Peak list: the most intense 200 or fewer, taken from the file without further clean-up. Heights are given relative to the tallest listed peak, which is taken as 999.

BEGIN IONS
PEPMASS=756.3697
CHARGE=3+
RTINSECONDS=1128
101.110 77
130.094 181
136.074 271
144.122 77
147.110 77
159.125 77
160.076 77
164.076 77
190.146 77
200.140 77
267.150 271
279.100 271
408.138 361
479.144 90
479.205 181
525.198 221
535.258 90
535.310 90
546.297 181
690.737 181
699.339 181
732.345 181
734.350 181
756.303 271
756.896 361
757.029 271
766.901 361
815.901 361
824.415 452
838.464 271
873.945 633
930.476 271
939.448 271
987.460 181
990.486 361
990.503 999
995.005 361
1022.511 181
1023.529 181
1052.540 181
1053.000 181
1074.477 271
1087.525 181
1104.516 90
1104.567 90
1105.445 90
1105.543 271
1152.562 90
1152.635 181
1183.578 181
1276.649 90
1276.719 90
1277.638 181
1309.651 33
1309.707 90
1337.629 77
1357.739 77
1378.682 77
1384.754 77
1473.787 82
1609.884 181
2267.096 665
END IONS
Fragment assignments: y1 +K 147.11, y8 990.50, y9 +N 1104.57, y11 +TA 1276.65, y13^2 +KQ 766.90, y14^2 +D 824.42, y15^2 +V 873.95, y16^2 +I 930.48, y17^2 +E 995.01, y18^2 +D 1052.54, b2 +YD 279.10, b3 +E 408.14, y9-17 1087.53, y14-17^2 815.90, b17-18^2 987.46, parent 2267.10, Y immonium 136.07
Plausible peptides:
  YDEIVDKQTANPGYHLFEK [firm, 99%]
Modified residues: none
Cleavages seen: 10 of 18
Residues whose order the peaks leave open: K7-Q8, T9-A10, P12-E18

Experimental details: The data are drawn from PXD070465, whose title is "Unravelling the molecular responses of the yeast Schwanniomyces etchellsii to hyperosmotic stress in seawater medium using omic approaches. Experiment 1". Cells lysed, protein cleaned on 1D SDS-PAGE gel, trypsin digestion; nanoLC C18, 45 min gradient, TripleTOF 6600plus in SWATH mode, spectral library from gel slices. Conditions of this sample: organism: Schwanniomyces etchellsii; strain: CECT 11406; material: yeast cells. Proteins were subjected to digestion with trypsin. What were the spectra measured on? TripleTOF 6600+.